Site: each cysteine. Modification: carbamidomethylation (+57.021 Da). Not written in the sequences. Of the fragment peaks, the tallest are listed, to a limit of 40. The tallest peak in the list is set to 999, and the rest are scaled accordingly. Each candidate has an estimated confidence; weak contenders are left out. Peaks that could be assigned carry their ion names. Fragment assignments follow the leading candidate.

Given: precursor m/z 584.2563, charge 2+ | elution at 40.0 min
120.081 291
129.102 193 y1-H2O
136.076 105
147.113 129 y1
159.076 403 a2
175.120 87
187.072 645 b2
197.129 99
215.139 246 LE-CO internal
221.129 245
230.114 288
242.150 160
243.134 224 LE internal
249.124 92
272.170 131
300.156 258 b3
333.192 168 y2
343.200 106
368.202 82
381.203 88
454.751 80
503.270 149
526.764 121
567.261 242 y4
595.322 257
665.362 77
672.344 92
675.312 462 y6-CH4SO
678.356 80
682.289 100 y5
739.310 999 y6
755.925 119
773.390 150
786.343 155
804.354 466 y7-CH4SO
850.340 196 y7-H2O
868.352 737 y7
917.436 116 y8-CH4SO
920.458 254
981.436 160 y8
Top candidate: N[+0.9840]ALEGDSM[+15.9949]WK
ID confidence: secure
Other candidates: none close
Error: +5.7 ppm; Residues whose order the peaks leave open: N1-A2, S7-M8

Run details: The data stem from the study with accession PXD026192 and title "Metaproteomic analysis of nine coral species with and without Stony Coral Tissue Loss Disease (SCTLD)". Sample details: organism: Diploria labyrinthiformis; material: coral nubbin (tissue with skeleton). Digestion: trypsin. Acquired on Orbitrap Fusion Lumos.